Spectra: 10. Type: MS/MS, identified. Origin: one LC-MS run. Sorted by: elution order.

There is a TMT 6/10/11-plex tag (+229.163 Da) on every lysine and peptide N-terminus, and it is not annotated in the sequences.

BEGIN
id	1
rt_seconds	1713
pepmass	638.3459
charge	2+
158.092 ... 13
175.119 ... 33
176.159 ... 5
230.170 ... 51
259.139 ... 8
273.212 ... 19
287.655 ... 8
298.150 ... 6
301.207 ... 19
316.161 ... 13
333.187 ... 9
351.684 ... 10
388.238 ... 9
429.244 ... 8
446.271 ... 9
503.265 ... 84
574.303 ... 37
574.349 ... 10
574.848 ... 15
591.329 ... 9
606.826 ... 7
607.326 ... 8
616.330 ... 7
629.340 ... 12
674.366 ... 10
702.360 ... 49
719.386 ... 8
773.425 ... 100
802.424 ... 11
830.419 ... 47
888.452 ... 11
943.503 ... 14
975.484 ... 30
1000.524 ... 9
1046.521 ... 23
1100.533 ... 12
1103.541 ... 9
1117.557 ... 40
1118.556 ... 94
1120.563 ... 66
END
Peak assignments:
  175.12 y1
  333.19 y3
  446.27 y4
  773.43 y7
  888.45 y8
  975.48 y9
  301.21 b1
  388.24 b2
  503.27 b3
  574.30 b4
  702.36 b5
  830.42 b6
  943.50 b7
  1000.52 b8
  158.09 y1-17
  259.14 y2-17
  316.16 y3-17
  429.24 y4-17
  273.21 a1
  674.37 a5
  802.42 a6
  629.34 precursor-18(2+)
  230.17 intact tag
Potential peptides:
* ASDAQQLGTR (very strong)

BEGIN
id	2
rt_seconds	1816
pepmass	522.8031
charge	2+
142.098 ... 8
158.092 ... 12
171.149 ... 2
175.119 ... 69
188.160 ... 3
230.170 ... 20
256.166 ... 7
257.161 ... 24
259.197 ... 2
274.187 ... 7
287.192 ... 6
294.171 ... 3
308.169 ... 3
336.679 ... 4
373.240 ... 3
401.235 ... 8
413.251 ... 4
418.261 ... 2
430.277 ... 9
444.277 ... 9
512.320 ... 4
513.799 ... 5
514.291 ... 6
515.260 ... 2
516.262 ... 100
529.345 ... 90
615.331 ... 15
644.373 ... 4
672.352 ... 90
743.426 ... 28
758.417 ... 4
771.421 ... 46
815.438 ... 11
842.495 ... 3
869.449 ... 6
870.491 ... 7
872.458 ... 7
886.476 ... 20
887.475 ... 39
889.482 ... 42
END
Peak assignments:
  175.12 y1
  274.19 y2
  430.28 y4
  529.35 y5
  644.37 y6
  758.42 y7
  287.19 b1
  401.24 b2
  516.26 b3
  615.33 b4
  672.35 b5
  771.42 b6
  870.49 b7
  158.09 y1-17
  257.16 y2-17
  413.25 y4-17
  512.32 y5-17
  259.20 a1
  373.24 a2
  743.43 a6
  842.50 a7
  513.80 precursor-18(2+)
  514.29 precursor-17(2+)
  256.17 internal VGV
  230.17 intact tag
Potential peptides:
* GNDVGVVR (very strong)

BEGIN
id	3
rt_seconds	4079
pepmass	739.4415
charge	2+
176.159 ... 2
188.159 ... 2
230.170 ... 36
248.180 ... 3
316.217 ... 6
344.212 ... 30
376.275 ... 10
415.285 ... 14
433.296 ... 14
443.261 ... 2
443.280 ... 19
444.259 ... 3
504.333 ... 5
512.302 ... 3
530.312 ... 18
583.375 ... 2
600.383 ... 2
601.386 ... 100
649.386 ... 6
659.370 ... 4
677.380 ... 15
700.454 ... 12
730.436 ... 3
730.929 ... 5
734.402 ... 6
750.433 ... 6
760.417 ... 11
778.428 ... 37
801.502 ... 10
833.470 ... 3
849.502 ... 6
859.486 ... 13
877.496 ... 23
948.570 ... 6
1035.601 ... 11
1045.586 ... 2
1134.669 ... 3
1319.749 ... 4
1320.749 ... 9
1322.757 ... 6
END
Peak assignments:
  376.28 y1
  433.30 y2
  504.33 y3
  601.39 y4
  700.45 y5
  801.50 y6
  948.57 y7
  1035.60 y8
  1134.67 y9
  344.21 b1
  443.28 b2
  530.31 b3
  677.38 b4
  778.43 b5
  877.50 b6
  1045.59 b8
  583.38 y4-18
  512.30 b3-18
  659.37 b4-18
  760.42 b5-18
  859.49 b6-18
  316.22 a1
  415.29 a2
  649.39 a4
  750.43 a5
  849.50 a6
  730.44 precursor-18(2+)
  730.93 precursor-17(2+)
  230.17 intact tag
Potential peptides:
* NVSFTVPAGK (very strong)

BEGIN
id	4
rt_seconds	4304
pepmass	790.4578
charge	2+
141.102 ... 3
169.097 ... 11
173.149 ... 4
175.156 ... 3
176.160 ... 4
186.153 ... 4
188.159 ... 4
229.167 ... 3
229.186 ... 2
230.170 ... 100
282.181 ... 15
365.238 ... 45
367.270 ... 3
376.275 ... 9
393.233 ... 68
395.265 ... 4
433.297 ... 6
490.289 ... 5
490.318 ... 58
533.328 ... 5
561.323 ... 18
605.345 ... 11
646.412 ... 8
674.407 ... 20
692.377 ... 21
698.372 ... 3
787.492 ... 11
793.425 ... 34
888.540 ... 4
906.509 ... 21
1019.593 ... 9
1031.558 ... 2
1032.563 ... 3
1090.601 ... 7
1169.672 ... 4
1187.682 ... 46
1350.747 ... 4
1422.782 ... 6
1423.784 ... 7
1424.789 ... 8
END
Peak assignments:
  376.28 y1
  433.30 y2
  490.32 y3
  605.35 y4
  692.38 y5
  793.43 y6
  906.51 y7
  1019.59 y8
  1187.68 y10
  393.23 b1
  490.29 b2
  561.32 b3
  674.41 b4
  787.49 b5
  888.54 b6
  1090.60 b8
  1169.67 y10-18
  365.24 a1
  533.33 a3
  646.41 a4
  141.10 internal PA-28
  169.10 internal PA
  282.18 internal PAL
  395.27 internal PALL
  230.17 intact tag
Potential peptides:
* YPALLTSDGGK (very strong)

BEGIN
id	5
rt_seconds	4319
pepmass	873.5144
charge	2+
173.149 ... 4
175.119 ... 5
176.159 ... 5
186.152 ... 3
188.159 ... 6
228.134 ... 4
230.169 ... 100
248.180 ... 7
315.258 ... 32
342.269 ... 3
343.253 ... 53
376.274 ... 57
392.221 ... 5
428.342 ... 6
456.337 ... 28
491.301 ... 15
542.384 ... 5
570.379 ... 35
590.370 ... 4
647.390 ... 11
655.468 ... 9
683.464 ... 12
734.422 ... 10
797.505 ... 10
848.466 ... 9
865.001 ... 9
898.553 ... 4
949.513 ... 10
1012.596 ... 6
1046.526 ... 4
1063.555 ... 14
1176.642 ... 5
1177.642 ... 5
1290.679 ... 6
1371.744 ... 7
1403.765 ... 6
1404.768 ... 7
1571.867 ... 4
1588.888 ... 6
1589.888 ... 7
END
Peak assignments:
  376.27 y1
  491.30 y2
  590.37 y3
  647.39 y4
  734.42 y5
  848.47 y6
  949.51 y7
  1063.56 y8
  1176.64 y9
  1290.68 y10
  1403.77 y11
  343.25 b1
  456.34 b2
  570.38 b3
  683.46 b4
  797.51 b5
  898.55 b6
  1012.60 b7
  1046.53 y8-17
  315.26 a1
  428.34 a2
  542.38 a3
  655.47 a4
  865.00 precursor-17(2+)
  228.13 internal IN
  230.17 intact tag
  1177.64 y9 M+1
  1404.77 y11 M+1
Potential peptides:
* IININTNSGVDK (very strong)

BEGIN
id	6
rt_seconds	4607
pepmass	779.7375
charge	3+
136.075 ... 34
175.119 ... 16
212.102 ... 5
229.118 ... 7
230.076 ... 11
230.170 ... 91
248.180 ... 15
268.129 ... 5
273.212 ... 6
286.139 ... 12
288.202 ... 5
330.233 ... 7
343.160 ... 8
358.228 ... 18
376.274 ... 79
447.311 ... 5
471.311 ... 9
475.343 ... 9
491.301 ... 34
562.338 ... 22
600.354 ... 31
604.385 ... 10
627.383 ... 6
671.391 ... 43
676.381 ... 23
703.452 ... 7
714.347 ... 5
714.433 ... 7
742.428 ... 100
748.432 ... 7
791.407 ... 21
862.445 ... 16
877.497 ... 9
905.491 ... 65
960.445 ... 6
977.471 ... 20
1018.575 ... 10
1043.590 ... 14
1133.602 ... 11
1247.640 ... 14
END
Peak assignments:
  376.27 y1
  491.30 y2
  562.34 y3
  676.38 y4
  791.41 y5
  862.45 y6
  977.47 y7
  358.23 b1
  471.31 b2
  600.35 b3
  671.39 b4
  742.43 b5
  905.49 b6
  1018.58 b7
  1133.60 b8
  1247.64 b10
  960.45 y7-17
  330.23 a1
  714.43 a5
  877.50 a6
  229.12 internal ID
  230.08 internal DN
  286.14 internal IDG
  343.16 internal IDGG
  136.08 imm Y
  230.17 intact tag
Potential peptides:
* QLEAAYIDGGLDADNADK (very strong)

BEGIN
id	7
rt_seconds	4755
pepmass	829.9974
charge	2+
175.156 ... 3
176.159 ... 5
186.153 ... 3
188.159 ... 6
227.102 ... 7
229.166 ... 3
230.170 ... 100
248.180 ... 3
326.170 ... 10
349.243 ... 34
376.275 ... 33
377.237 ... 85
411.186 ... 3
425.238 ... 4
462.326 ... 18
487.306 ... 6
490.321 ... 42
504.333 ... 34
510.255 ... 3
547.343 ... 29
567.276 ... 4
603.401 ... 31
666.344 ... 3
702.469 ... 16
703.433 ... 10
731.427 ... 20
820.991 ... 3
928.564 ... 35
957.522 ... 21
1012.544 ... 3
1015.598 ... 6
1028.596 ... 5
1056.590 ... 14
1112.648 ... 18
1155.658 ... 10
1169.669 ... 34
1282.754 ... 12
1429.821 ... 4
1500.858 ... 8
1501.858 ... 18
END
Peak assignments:
  376.28 y1
  504.33 y2
  603.40 y3
  702.47 y4
  928.56 y6
  1015.60 y7
  1112.65 y8
  1169.67 y9
  1282.75 y10
  377.24 b1
  490.32 b2
  547.34 b3
  731.43 b5
  957.52 b7
  1056.59 b8
  1155.66 b9
  487.31 y2-17
  349.24 a1
  462.33 a2
  703.43 a5
  1028.60 a8
  820.99 precursor-18(2+)
  227.10 internal PE
  326.17 internal PEV
  411.19 internal PSPE
  425.24 internal PEVV
  510.26 internal PSPEV
  230.17 intact tag
Potential peptides:
* FIGPSPEVVQK (very strong)

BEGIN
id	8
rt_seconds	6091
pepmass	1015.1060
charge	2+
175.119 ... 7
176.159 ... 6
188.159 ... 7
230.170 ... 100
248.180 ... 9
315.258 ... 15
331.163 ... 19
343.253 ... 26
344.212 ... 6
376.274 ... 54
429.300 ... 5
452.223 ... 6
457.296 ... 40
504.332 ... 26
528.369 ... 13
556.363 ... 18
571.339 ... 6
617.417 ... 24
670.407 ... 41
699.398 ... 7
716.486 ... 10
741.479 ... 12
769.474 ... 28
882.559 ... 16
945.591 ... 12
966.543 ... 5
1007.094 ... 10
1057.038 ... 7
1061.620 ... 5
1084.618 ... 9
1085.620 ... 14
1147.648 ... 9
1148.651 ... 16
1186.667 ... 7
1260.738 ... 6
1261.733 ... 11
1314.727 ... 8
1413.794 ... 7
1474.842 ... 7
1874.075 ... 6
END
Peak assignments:
  376.27 y1
  504.33 y2
  617.42 y3
  716.49 y4
  945.59 y6
  1147.65 y8
  1260.74 y9
  343.25 b1
  457.30 b2
  556.36 b3
  670.41 b4
  769.47 b5
  882.56 b6
  1084.62 b8
  315.26 a1
  429.30 a2
  528.37 a3
  741.48 a5
  230.17 intact tag
Potential peptides:
* LNVNVISDTQVLQK (very strong)

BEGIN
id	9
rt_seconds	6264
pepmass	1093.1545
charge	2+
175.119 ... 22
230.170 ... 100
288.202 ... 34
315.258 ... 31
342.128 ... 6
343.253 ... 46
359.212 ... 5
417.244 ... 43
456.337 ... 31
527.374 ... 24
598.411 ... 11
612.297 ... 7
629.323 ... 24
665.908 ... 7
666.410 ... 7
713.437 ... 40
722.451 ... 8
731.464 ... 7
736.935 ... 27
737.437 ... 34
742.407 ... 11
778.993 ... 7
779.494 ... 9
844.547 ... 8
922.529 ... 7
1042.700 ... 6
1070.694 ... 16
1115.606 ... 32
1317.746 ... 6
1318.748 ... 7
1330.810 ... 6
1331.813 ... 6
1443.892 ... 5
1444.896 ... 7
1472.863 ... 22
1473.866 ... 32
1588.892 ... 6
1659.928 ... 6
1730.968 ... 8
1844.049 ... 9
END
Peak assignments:
  175.12 y1
  288.20 y2
  417.24 y3
  629.32 y5
  742.41 y6
  1115.61 y9
  1472.86 y10
  736.94 y10(2+)
  343.25 b1
  456.34 b2
  527.37 b3
  598.41 b4
  713.44 b5
  1070.69 b6
  1330.81 b8
  665.91 b8(2+)
  1443.89 b9
  722.45 b9(2+)
  778.99 b10(2+)
  612.30 y5-17
  315.26 a1
  1042.70 a6
  342.13 internal PDE
  731.46 internal KPYI
  230.17 intact tag
  666.41 b8(2+) M+1
  737.44 y10(2+) M+1
  779.49 b10(2+) M+1
  1331.81 b8 M+1
  1444.90 b9 M+1
  1473.87 y10 M+1
Potential peptides:
* ILAADKPYILPDELR (very strong)

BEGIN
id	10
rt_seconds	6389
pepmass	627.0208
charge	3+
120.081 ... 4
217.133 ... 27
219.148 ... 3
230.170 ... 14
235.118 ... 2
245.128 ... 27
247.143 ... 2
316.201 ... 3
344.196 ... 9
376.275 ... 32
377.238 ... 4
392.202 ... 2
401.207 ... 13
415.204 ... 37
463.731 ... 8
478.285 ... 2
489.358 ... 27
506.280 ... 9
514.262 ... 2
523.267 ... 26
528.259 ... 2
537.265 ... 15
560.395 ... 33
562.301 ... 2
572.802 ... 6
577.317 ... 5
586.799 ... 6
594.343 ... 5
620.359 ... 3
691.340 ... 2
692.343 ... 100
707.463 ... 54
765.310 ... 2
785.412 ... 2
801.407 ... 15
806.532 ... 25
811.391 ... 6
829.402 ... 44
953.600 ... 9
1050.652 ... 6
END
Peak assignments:
  376.28 y1
  489.36 y2
  560.40 y3
  707.46 y4
  806.53 y5
  953.60 y6
  1050.65 y7
  377.24 b1
  506.28 b2
  577.32 b3
  692.34 b4
  829.40 b5
  415.20 b5(2+)
  463.73 b6(2+)
  537.27 b7(2+)
  586.80 b8(2+)
  811.39 b5-18
  528.26 b7-18(2+)
  478.29 a2
  801.41 a5
  217.13 internal PF-28
  219.15 internal FV-28
  235.12 internal HP
  245.13 internal PF
  247.14 internal FV
  344.20 internal PFV
  562.30 internal PFVFA
  120.08 imm F
  230.17 intact tag
Potential peptides:
* FEADHPFVFAIK (very strong)

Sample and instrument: In terms of species, the sample is from Drosophila melanogaster. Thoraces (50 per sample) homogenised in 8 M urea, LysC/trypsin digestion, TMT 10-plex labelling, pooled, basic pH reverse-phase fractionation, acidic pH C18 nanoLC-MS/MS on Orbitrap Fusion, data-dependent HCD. Conditions of this sample: run type: fraction series; strain: w1118; material: thorax (skeletal muscle), male; mixed conditions: age 1 week and 8 weeks; fraction: 3. The digesting enzyme was trypsin. Instrument: Orbitrap Fusion, HCD.